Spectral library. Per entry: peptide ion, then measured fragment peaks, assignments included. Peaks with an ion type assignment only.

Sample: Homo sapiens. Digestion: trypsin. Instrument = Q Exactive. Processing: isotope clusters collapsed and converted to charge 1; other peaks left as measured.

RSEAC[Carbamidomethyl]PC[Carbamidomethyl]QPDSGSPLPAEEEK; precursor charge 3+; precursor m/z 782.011
129.104 | 3 = y1-H2O
130.087 | 2 = y1-NH3
133.044 | 6 = Imm-C(cam)
141.103 | 3 = internal-PA-CO
147.114 | 4 = y1
157.099 | 1 = internal-SP-CO
167.083 | 5 = internal-SP-H2O
169.099 | 4 = internal-PA
183.151 | 8 = internal-PL-CO
185.094 | 5 = internal-SP
203.069 | 1 = internal-DS
211.146 | 5 = internal-PL
213.089 | 10 = internal-PD
230.097 | 8 = internal-C[Carbamidomethyl]P-CO
232.095 | 1 = internal-SGS
258.092 | 13 = internal-C[Carbamidomethyl]P
258.148 | 4 = y2-H2O
276.157 | 4 = y2
282.111 | 2 = internal-PDS-H2O
289.098 | 4 = internal-C[Carbamidomethyl]Q
298.142 | 10 = internal-PAE
300.121 | 6 = internal-PDS
330.133 | 1 = internal-AEE
357.144 | 2 = internal-PDSG
373.185 | 6 = b3
386.151 | 10 = internal-PC[Carbamidomethyl]Q
387.192 | 5 = y3-H2O
405.201 | 5 = y3
416.227 | 2 = a4
427.186 | 14 = internal-PAEE
444.174 | 2 = internal-PDSGS
444.224 | 15 = b4
508.282 | 2 = internal-PLPAE
516.234 | 3 = y4-H2O
534.244 | 7 = y4
556.228 | 11 = internal-PAEEE
576.260 | 22 = a5
587.225 | 2 = b5-NH3
604.256 | 100 = b5
684.328 | 6 = y6-H2O
701.313 | 1 = b6
702.335 | 90 = y6
733.351 | 1 = y14-H2O^2
815.419 | 4 = y7
833.345 | 12 = a7
861.339 | 18 = b7
912.474 | 33 = y8
961.404 | 36 = a8
989.399 | 36 = b8
999.509 | 4 = y9
1056.531 | 6 = y10
1143.563 | 9 = y11
1201.480 | 6 = b10
1240.576 | 1 = y12-H2O
1258.593 | 4 = y12
1337.630 | 7 = y13-H2O
1355.640 | 16 = y13
1404.577 | 2 = a13
1414.554 | 2 = b13-H2O
1432.577 | 1 = b13
Match probability: 99%